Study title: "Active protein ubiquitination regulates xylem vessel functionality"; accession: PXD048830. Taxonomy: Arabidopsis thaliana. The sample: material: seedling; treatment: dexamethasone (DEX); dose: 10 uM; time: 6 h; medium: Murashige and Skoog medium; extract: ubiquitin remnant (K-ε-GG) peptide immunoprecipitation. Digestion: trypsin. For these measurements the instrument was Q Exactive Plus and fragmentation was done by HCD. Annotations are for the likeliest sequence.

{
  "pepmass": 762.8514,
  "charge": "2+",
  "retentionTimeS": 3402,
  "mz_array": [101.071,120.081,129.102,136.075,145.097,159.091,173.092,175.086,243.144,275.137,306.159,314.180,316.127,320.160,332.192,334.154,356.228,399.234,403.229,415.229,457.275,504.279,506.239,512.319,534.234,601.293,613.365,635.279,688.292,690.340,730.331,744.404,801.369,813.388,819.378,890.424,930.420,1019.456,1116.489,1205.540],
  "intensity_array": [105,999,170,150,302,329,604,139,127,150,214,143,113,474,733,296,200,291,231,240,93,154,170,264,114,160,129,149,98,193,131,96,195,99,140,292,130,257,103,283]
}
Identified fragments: 120.081 [Imm-F] | 145.097 [a2] | 159.091 [Imm-W] | 173.092 [b2] | 306.159 [internal-FW-CO] | 314.180 [y2-H2O] | 316.127 [internal-WE] | 320.160 [b3] | 332.192 [y2] | 334.154 [internal-FW] | 403.229 [y3] | 415.229 [internal-TAK[+114.0429]] | 504.279 [y4] | 506.239 [b4] | 534.234 [internal-AFWE] | 635.279 [b5] | 690.340 [y6] | 801.369 [y7-H2O] | 819.378 [y7] | 890.424 [y8] | 1019.456 [y9] | 1205.540 [y10]
Best match: TAFWEAEGETAK[+114.0429]A
ID confidence: 0.99
Competing matches: none
Modifications: a diglycine remnant of ubiquitin on K12
Theoretical neutral mass: 1523.6892 Da
Precursor mass error: -0.6 ppm
Intensity explained: 72%
Bond coverage: 9 of 12
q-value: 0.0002
Observed mass: 1523.688 Da